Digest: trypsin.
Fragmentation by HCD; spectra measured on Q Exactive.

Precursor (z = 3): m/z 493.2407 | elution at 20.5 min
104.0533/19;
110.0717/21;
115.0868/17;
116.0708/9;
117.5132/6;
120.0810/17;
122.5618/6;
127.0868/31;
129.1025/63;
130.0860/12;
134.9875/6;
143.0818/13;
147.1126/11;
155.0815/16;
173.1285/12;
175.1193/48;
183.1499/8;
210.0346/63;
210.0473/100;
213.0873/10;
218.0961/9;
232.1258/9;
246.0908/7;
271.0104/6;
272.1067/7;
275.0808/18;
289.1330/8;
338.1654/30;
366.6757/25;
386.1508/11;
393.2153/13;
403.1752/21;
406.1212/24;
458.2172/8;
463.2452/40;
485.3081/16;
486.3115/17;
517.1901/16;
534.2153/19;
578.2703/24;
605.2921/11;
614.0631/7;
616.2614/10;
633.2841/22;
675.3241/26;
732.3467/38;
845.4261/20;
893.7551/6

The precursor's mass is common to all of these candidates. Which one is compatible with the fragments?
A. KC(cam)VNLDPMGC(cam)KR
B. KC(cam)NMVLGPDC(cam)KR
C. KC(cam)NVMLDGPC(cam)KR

B, KC(cam)NMVLGPDC(cam)KR. The counts of b and y ions that match are 4 for A, 13 for B and 9 for C.

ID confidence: 99%
Matched peaks: 175.1193 is y1 | 463.2452 is y3 | 232.1258 is y3++ | 578.2703 is y4 | 675.3241 is y5 | 338.1654 is y5++ | 732.3467 is y6 | 366.6757 is y6++ | 845.4261 is y7 | 289.1330 is b2 | 403.1752 is b3 | 534.2153 is b4 | 633.2841 is b5 | 272.1067 is b2-NH3 | 386.1508 is b3-NH3 | 517.1901 is b4-NH3 | 616.2614 is b5-NH3 | 605.2921 is a5 | 127.0868 is internal GP-CO | 155.0815 is internal GP | 213.0873 is internal PD | 218.0961 is internal NM-CO | 246.0908 is internal NM | 275.0808 is internal C(cam)N | 406.1212 is internal C(cam)NM | 104.0533 is immonium M